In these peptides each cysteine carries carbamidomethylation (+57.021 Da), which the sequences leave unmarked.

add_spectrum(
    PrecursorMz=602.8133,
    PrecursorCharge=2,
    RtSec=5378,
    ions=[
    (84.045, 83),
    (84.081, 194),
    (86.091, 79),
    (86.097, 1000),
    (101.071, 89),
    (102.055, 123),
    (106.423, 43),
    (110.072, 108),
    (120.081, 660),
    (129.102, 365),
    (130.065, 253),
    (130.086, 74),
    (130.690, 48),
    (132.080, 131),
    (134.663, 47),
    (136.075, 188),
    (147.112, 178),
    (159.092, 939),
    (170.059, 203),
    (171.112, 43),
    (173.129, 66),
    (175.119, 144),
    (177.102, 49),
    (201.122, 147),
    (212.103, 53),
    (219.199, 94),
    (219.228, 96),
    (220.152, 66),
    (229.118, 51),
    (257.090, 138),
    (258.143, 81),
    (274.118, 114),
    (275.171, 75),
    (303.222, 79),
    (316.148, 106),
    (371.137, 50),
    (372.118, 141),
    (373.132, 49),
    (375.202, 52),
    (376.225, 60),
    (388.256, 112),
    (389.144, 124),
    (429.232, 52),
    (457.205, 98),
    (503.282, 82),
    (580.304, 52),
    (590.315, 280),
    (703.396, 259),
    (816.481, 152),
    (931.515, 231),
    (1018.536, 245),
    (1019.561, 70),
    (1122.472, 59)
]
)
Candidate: WSDLLSDLQK 0.99
Modified residues: none
Precursor error: -1.2 ppm
Explained intensity: 61%
Bonds covered: 9 of 9
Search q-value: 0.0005
Protein match: ATP-dependent 6-phosphofructokinase, muscle type (PFKM, P08237)
Residues: 132-141
Organism: Homo sapiens
Precursor neutral mass: 1203.612 Da
Termini: one end was not made by the enzyme
Stretches of unproven order: none
Peak labels:
* 147.11 = y1
* 275.17 = y2
* 388.26 = y3
* 503.28 = y4
* 590.32 = y5
* 703.40 = y6
* 816.48 = y7
* 931.52 = y8
* 1018.54 = y9
* 274.12 = b2
* 389.14 = b3
* 129.10 = y1-H2O
* 130.09 = y1-NH3
* 258.14 = y2-NH3
* 371.14 = b3-H2O
* 173.13 = int(LS-CO)
* 201.12 = int(LS)
* 229.12 = int(DL)
* 316.15 = int(SDL)
* 429.23 = int(SDLL)
* 84.05 = Imm-Q-NH3
* 84.08 = Imm-K-NH3
* 86.10 = Imm-L/I
* 101.07 = Imm-Q
* 159.09 = Imm-W

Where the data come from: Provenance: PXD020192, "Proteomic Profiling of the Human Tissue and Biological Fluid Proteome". The sample was taken from Homo sapiens. The peptides come from proteins digested with trypsin. Instrument: Q Exactive HF; fragmentation: HCD.